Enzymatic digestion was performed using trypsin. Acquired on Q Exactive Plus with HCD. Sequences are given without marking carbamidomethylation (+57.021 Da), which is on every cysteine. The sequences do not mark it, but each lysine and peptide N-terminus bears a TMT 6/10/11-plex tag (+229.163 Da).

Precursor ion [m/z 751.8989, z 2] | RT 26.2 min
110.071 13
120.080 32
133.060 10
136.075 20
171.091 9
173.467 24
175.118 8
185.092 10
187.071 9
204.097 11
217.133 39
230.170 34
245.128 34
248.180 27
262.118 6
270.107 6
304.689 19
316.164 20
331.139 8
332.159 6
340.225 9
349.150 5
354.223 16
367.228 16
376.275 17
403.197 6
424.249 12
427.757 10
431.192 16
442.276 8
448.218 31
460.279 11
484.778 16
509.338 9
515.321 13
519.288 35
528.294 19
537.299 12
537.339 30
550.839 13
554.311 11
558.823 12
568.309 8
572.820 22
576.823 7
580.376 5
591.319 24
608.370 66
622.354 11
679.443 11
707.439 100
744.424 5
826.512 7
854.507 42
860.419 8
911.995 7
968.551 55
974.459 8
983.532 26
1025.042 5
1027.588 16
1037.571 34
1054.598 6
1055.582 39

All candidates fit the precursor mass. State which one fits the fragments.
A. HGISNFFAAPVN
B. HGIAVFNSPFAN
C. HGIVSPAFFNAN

Choose B, HGIAVFNSPFAN. The matched b and y ions number 4 for A, 15 for B and 5 for C.

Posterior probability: 99%
Peak identities: y1 133.060; y2 204.097; y4 448.218; b1 367.228; b2 424.249; b3 537.339; b4 608.370; b5 707.439; b6 854.507; b6++ 427.757; b7 968.551; b7++ 484.778; b8 1055.582; b8++ 528.294; b9++ 576.823; y2-NH3 187.071; y4-NH3 431.192; b8-H2O 1037.571; b8-H2O++ 519.288; b9-NH3++ 568.309; a3 509.338; a4 580.376; a5 679.443; a6 826.512; a8 1027.588; int. SP 185.092; int. PF-CO 217.133; int. PF 245.128; int. FN 262.118; int. PFA 316.164; int. FNS-H2O 331.139; int. SPF 332.159; int. FNS 349.150; int. SPFA 403.197; imm(H) 110.071; imm(F) 120.080; intact tag 230.170